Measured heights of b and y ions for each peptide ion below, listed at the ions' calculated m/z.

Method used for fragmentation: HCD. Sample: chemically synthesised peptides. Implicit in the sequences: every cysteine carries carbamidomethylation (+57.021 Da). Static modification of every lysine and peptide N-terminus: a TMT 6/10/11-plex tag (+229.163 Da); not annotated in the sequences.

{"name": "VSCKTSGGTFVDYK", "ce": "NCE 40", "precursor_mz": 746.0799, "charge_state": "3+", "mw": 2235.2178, "mz_array": [329.24, 376.28, 416.27, 467.28, 517.81, 539.34, 558.30, 561.32, 576.30, 589.83, 618.34, 654.37, 668.87, 742.40, 753.43, 791.94, 830.97, 849.45, 900.50, 910.98, 930.98, 933.56, 954.50, 1001.55, 1034.61, 1058.57, 1115.59, 1121.64, 1178.66, 1202.63, 1235.68, 1303.67, 1336.73, 1483.80, 1697.89], "intensity_array": [27, 44, 11, 6, 6, 100, 1, 7, 7, 7, 18, 37, 25, 17, 15, 7, 2, 40, 11, 2, 3, 4, 13, 4, 3, 5, 10, 2, 4, 10, 3, 7, 4, 2, 4], "assignment": ["b1", "y1", "b2", "b4++", "b5++", "y2", "y8++", "b6++", "b3", "b7++", "b8++", "y3", "b9++", "b10++", "y4", "b11++", "y11++", "b12++", "y5", "y12++", "b13++", "b4", "y13++", "y6", "b5", "y7", "y8", "b6", "b7", "y9", "b8", "y10", "b9", "b10", "b12"]}

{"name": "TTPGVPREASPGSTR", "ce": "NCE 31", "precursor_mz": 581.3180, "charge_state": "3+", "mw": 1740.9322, "mz_array": [175.12, 259.14, 331.22, 432.27, 469.78, 517.27, 529.27, 534.31, 569.82, 586.34, 604.30, 613.34, 655.84, 675.34, 685.41, 690.38, 706.37, 733.89, 784.42, 804.38], "intensity_array": [71, 29, 29, 29, 43, 43, 29, 14, 14, 71, 29, 57, 57, 29, 100, 57, 43, 57, 71, 43], "assignment": ["y1", "y5++", "b1", "b2", "b7++", "y5", "y10++", "b8++", "b9++", "b4", "y6", "b10++", "y13++", "y7", "b5", "b12++", "y14++", "b13++", "b14++", "y8"]}

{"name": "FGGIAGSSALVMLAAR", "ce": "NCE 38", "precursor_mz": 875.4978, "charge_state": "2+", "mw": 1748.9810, "mz_array": [175.12, 246.16, 317.19, 377.24, 430.28, 434.26, 491.28, 561.32, 604.37, 660.39, 675.40, 732.42, 773.47, 819.46, 844.51, 906.49, 931.54, 977.53, 1018.57, 1075.59, 1090.61, 1146.63, 1189.68, 1259.71, 1316.74, 1320.72, 1373.76, 1433.80, 1504.84, 1575.88], "intensity_array": [97, 12, 19, 80, 15, 43, 100, 23, 70, 12, 41, 22, 10, 20, 11, 17, 15, 59, 12, 42, 42, 56, 26, 11, 18, 15, 51, 3, 4, 10], "assignment": ["y1", "y2", "y3", "b1", "y4", "b2", "b3", "y5", "b4", "y6", "b5", "b6", "y7", "b7", "y8", "b8", "y9", "b9", "y10", "y11", "b10", "y12", "b11", "y13", "y14", "b12", "y15", "b13", "b14", "b15"]}

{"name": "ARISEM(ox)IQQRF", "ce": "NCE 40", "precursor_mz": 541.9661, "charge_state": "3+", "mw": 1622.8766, "mz_array": [166.09, 229.16, 285.70, 301.21, 322.19, 329.22, 393.74, 450.25, 457.31, 467.25, 523.80, 578.30, 587.83, 651.86, 691.39, 786.47, 838.42], "intensity_array": [24, 46, 5, 11, 14, 11, 92, 45, 4, 45, 13, 100, 22, 5, 56, 11, 8], "assignment": ["y1", "b2++", "b3++", "b1", "y2", "b4++", "b5++", "y3", "b2", "b6++", "b7++", "y4", "b8++", "b9++", "y5", "b5", "y6"]}